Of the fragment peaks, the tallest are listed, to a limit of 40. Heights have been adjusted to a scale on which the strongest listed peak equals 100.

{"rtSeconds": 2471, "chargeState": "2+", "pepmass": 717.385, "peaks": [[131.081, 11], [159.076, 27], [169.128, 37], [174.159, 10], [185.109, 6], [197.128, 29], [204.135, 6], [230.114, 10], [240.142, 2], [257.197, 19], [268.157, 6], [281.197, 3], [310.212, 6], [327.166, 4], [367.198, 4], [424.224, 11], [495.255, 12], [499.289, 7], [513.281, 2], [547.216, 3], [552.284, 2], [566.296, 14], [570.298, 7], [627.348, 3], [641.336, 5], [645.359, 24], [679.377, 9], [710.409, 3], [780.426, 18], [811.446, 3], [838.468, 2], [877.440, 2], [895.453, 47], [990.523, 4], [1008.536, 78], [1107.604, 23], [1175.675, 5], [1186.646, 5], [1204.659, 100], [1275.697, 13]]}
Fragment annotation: 1204.659 [y12] | 1008.536 [y10] | 895.453 [y9] | 197.128 [internal-PV] | 159.076 [b2] | 1107.604 [y11] | 780.426 [y8] | 566.296 [y6] | 1275.697 [y13] | 495.255 [y5] | 424.224 [y4] | 131.081 [a2] | 230.114 [b3] | 679.377 [y7] | 310.212 [internal-PVI] | 204.135 [y2] | 1186.646 [y12-H2O] | 367.198 [y3] | 990.523 [y10-H2O] | 327.166 [b4] | 877.440 [y9-H2O]
Call: SAAPVIDTLAAGYGK 99%
Chemical formula: C64H104N16O21; Theoretical neutral mass: 1432.7562 Da; Residues whose order the peaks leave open: S1-A2, G14-K15

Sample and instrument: The enzyme used for digestion was trypsin.